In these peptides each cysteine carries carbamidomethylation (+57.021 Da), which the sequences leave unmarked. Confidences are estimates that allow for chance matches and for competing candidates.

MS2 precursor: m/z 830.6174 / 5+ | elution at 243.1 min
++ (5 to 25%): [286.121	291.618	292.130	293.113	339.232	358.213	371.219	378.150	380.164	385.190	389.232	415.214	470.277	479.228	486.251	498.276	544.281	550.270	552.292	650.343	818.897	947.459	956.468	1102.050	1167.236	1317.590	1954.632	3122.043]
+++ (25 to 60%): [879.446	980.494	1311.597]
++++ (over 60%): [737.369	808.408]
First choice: MAEREIVRDIKEKLCYVALDFEQEMATAASSSSLEK as its M+1 isotope
Estimated confidence: 0.60
Next best: something unlisted, probability 0.40
What each peak is: 389.23 -> y3; 415.21 -> b7^2; 650.34 -> y6; 737.37 -> y7; 808.41 -> y8; 879.45 -> y9; 980.49 -> y10; 1311.60 -> y13

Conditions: Derived from Homo sapiens. Conditions of this sample: material: colon mucosa biopsy; clinical group: rheumatoid arthritis, gastrointestinal healthy; method: label-free LC-MS/MS, Q Exactive Plus, positive DDA. Which fragmentation method? HCD.